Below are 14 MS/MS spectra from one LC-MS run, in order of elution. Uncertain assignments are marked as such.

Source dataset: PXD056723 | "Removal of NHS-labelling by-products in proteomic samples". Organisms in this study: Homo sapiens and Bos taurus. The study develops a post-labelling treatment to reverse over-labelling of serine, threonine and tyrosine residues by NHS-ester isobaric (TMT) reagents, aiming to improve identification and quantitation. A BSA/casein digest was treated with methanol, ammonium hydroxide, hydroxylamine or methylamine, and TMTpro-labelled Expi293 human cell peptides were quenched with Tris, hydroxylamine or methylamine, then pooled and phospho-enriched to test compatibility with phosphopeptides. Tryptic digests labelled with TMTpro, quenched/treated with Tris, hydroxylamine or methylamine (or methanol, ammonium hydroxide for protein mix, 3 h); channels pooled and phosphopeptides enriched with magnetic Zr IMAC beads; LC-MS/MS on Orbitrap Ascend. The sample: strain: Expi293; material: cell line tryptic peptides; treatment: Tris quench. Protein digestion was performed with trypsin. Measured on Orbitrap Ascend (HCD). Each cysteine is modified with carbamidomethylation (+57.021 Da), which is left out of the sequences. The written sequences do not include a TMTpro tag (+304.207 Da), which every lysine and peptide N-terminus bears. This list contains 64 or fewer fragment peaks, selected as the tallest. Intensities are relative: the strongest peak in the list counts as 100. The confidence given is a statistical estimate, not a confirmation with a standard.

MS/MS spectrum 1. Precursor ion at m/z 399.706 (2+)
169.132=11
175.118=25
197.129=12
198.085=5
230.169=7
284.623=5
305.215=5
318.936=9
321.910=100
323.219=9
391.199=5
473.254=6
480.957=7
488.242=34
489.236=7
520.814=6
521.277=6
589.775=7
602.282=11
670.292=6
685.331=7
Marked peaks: none made
Putative peptide: not identified

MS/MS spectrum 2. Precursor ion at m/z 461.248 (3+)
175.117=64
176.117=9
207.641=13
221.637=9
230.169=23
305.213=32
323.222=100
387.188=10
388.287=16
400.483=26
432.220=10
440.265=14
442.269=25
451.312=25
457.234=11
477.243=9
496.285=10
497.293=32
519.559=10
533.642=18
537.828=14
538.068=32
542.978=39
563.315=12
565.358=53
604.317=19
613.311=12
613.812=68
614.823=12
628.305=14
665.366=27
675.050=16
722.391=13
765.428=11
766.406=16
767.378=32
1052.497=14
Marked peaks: none made
Putative peptide: no peptide assigned

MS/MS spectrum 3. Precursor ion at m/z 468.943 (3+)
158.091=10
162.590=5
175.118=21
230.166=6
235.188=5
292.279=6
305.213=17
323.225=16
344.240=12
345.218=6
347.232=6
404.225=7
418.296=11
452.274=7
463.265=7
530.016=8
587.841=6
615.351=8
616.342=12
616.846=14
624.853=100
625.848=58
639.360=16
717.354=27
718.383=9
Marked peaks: none made
Putative peptide: unidentified

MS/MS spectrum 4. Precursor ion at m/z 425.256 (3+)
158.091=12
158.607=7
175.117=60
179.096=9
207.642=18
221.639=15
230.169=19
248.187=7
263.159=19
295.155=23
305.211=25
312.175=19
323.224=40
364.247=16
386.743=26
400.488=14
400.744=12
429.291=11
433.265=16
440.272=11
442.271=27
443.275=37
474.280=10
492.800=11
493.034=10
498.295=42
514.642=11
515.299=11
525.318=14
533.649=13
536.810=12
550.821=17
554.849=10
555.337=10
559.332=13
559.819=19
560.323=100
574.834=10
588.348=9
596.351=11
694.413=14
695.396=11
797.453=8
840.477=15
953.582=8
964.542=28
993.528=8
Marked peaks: none made
Putative peptide: unidentified

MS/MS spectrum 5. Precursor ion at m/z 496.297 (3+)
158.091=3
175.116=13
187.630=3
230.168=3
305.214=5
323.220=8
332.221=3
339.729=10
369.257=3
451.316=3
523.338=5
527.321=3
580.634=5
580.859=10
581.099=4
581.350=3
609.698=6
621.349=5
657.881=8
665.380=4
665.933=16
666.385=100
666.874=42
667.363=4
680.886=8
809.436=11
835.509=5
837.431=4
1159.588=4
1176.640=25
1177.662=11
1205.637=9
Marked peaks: none made
Putative peptide: unknown

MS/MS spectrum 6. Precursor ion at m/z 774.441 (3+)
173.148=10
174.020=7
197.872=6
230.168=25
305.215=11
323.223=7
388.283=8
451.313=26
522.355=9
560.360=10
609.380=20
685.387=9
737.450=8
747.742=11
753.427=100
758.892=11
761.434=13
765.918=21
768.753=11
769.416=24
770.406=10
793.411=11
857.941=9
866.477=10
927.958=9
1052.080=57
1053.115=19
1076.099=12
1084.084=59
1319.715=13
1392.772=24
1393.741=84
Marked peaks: none made
Putative peptide: no confident match

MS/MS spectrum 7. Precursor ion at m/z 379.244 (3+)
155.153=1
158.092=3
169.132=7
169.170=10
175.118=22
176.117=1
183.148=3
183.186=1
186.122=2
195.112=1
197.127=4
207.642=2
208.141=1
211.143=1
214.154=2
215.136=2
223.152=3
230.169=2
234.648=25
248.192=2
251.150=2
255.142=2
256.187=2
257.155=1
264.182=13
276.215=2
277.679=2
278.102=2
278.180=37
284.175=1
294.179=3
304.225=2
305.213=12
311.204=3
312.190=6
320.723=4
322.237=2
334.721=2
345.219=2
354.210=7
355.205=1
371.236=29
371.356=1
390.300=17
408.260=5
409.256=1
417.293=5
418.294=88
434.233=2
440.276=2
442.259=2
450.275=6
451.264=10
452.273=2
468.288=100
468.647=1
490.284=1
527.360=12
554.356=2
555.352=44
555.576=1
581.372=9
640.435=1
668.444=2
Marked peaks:
468.288,y4
418.294,b1
555.352,b2
278.180,b2²⁺
371.236,y3
234.648,y4²⁺
175.118,y1
390.300,a1
527.360,a2
305.213,whole tag
451.264,y4-NH3
581.372,y5
354.210,y3-NH3
169.132,int. PV-CO
450.275,y4-H2O
197.127,int. PV
158.092,y1-NH3
223.152,int. HL-CO
183.148,int. LP-CO
294.179,int. PPV
251.150,int. HL
334.721,b3²⁺
186.122,y3²⁺
195.112,int. PP
640.435,a3
211.143,int. LP
Putative peptide: LHLPPVR, 0.65 or another sequence or form, 0.35

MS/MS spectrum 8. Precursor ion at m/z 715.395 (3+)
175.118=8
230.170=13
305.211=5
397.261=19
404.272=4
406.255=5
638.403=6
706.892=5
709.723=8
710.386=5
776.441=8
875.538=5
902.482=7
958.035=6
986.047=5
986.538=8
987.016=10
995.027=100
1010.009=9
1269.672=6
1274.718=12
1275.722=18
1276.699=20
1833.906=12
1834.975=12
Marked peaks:
397.261,y4²⁺
776.441,b4
175.118,y1
709.723,prec-NH3³⁺
1269.672,y8
305.211,whole tag
406.255,b1
Putative peptide: TLQEVTEMDSVKR, 0.90

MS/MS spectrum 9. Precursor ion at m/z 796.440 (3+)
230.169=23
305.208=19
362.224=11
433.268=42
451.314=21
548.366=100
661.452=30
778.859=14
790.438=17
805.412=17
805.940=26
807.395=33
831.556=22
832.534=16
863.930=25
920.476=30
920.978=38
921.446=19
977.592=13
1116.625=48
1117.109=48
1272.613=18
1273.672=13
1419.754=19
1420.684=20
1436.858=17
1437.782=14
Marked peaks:
548.366,y2
433.268,b2
920.978,y14-NH3²⁺
807.395,b13²⁺
920.476,b15²⁺
661.452,y3
863.930,b14²⁺
831.556,y5
451.314,y1
1272.613,b10
790.438,prec-H2O³⁺
Putative peptide: GAPPSSNIEDFHGLLPK, 0.90

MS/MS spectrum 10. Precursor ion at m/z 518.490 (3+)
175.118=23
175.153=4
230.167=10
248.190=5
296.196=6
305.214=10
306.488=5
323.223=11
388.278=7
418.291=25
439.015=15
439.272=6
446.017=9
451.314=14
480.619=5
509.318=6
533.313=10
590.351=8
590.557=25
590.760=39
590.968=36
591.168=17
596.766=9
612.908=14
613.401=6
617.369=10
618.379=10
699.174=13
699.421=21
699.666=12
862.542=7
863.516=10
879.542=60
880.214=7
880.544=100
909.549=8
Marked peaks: none made
Putative peptide: no reliable match

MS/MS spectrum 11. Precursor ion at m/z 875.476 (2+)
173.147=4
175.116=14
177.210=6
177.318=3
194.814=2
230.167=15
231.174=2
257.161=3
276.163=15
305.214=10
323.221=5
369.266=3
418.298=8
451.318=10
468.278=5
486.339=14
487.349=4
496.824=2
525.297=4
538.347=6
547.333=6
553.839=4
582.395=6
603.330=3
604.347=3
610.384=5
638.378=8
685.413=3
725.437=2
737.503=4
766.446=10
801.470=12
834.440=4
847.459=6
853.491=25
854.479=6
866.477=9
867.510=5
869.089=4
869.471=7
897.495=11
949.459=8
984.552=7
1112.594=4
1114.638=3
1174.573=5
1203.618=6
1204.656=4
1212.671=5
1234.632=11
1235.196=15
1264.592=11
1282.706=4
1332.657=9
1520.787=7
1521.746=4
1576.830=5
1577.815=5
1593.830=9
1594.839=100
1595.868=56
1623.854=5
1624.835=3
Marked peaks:
486.339,y4
175.116,y1
801.470,y7
1264.592,b9
305.214,whole tag
866.477,prec-H2O²⁺
1332.657,y12
949.459,b6
418.298,b1
1203.618,y11
547.333,b2
834.440,b5
257.161,y2-NH3
604.347,b3
Putative peptide: LEGTEDLSDVLVR, 0.80 or another sequence or form, 0.20

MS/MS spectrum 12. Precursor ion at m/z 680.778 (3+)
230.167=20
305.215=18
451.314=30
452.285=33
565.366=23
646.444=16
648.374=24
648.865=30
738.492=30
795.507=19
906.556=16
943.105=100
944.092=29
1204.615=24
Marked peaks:
452.285,b1
451.314,y1
738.492,y8²⁺
565.366,b2
795.507,b9²⁺
305.215,whole tag
646.444,y6²⁺
Putative peptide: FLPSPVVIKK, 0.75 or another sequence or form, 0.25

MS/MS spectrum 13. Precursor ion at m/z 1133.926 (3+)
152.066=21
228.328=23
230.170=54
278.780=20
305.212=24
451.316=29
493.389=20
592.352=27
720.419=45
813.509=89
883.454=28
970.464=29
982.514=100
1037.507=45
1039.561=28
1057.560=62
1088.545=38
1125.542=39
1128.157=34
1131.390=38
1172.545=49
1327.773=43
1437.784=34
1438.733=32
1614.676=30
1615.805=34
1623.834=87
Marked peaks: none made
Putative peptide: no reliable match

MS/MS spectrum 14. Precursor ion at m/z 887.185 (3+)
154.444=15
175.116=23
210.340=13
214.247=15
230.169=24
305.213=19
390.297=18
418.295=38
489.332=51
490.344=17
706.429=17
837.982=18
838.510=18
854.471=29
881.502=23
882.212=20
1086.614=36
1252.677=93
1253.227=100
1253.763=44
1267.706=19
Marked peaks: none made
Putative peptide: none found